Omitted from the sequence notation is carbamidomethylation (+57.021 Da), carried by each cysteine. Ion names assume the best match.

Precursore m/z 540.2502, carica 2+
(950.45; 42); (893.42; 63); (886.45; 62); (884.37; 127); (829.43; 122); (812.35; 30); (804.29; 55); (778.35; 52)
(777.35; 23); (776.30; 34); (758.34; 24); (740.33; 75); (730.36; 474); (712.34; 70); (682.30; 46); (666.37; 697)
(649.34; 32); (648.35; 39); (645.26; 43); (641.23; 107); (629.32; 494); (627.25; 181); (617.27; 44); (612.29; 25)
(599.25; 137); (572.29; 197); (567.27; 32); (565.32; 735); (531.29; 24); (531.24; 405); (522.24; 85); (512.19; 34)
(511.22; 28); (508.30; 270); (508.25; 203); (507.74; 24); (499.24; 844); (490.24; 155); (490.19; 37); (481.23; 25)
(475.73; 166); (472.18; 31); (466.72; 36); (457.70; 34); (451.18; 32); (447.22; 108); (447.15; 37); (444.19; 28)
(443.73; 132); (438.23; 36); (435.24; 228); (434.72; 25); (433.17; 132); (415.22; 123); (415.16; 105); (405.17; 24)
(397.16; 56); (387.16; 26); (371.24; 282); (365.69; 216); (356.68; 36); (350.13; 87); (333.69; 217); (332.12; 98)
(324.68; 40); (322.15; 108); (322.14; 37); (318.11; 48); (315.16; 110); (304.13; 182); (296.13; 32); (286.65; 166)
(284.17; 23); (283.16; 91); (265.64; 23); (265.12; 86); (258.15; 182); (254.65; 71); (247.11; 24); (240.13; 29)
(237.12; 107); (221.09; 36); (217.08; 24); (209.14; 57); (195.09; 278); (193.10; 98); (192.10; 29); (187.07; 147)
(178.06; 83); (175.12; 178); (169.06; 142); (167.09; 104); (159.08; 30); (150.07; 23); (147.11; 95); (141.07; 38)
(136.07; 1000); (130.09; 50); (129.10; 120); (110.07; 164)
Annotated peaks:
  136.07 immonium Y
  565.32 y5-CH4SO
  666.37 y6-CH4SO
  629.32 y5
  730.36 y6
  531.24 parent-H2O^2
  371.24 y3-CH4SO
  195.09 GH internal
  508.30 y4-CH4SO
  435.24 y3
  333.69 y6-CH4SO^2
  365.69 y6^2
  508.25 parent-CH4SO^2
  572.29 y4
  258.15 y2-CH4SO
  627.25 b6-H2O
  175.12 y1
  475.73 y8^2
  286.65 y4^2
  110.07 immonium H
  187.07 b2
  169.06 b2-H2O
  433.17 b4-H2O
  443.73 y8-CH4SO^2
  415.22 y7-CH4SO^2
  829.43 y7-CH4SO
  315.16 y5^2
  447.22 y7^2
  322.15 y2
  237.12 YT-CO internal
  167.09 GH-CO internal
  332.12 b3-H2O
  193.10 GY-CO internal
  283.16 y5-CH4SO^2
  350.13 b3
  265.12 YT internal
  740.33 b7-H2O
  254.65 y4-CH4SO^2
  893.42 y7
  886.45 y8-CH4SO
  617.27 a6
  645.26 b6
  950.45 y8
  490.19 b5-H2O
  322.14 a3
  356.68 y6-H2O^2
  221.09 GY internal
  466.72 y8-H2O^2
  296.13 TGH internal
  451.18 b4
  159.08 a2
  444.19 b8-H2O^2
  612.29 y5-NH3
  247.11 YT-H2O internal
  758.34 b7
Candidate peptides:
* EGYTGHLM[Oxidation]R, 90%
Modified residues: oxidation on M8 | Monoisotopic mass: 1078.4866 Da | Error: -0.7 ppm | Intensity explained: 74% | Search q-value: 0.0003 | Protein match: Transcriptional regulator, LysR family (Fjoh_4028, A5FCM7) | Species: Flavobacterium johnsoniae | Observed mass: 1078.486 Da

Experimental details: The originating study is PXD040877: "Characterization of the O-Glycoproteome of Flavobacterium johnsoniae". The biological material was derived from Flavobacterium johnsoniae UW101. Recorded for this sample: strain: UW101; material: soluble fraction; extract: SDS-PAGE gel bands, trypsin digest. Peptides were generated by digestion with trypsin. The instrument used was Orbitrap Fusion Lumos.